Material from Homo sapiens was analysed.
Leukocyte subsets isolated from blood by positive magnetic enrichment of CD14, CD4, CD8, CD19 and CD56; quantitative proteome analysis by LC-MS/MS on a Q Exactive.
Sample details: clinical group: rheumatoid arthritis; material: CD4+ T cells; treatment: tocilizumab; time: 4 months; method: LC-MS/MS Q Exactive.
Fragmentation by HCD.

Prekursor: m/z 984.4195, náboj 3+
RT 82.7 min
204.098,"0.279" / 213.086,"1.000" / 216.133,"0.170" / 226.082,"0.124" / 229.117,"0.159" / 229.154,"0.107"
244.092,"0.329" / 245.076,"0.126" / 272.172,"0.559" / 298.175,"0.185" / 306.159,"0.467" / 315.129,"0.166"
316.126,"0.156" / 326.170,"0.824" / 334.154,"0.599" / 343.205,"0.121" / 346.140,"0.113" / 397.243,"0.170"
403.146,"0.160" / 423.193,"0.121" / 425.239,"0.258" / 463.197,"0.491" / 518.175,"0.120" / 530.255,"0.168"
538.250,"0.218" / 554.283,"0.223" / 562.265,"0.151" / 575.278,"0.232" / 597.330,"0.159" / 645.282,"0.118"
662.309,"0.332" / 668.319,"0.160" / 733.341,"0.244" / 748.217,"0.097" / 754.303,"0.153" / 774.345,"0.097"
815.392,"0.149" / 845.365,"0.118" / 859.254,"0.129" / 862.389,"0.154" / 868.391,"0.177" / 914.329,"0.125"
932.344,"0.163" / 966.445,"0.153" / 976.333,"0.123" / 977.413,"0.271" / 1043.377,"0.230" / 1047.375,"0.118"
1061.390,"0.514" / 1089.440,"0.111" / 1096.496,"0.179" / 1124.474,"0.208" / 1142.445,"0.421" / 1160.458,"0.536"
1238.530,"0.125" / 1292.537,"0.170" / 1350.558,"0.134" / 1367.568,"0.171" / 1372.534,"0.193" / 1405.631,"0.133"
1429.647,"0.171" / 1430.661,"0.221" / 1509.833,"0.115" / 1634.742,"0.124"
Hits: {"LATGEDDDDEVPDLVENFDEASKNEAN": "almost certain"}
Modified residues: none | Formula: C121H183N31O55 | Bond coverage: 13 of 26 | From protein: Transcription factor BTF3 (BTF3, P20290) | Location: 180-206 | Species: Homo sapiens | Precursor neutral mass: 2950.237 Da
Explained peaks: 326.170 -> int EVP; 1160.458 -> b11; 1061.390 -> b10; 1142.445 -> b11-H2O; 662.309 -> y6; 204.098 -> y2; 977.413 -> y9; 425.239 -> int VPDL; 733.341 -> y7; 575.278 -> y5; 1043.377 -> b10-H2O; 554.283 -> int PDLVE; 1124.474 -> y10; 1372.534 -> b13; 1367.568 -> y12; 315.129 -> y3-H2O; 932.344 -> b9; 403.146 -> int TGED; 668.319 -> int PDLVEN; 862.389 -> y8; 1238.530 -> y11; 914.329 -> b9-H2O; 845.365 -> y8-NH3; 645.282 -> y6-NH3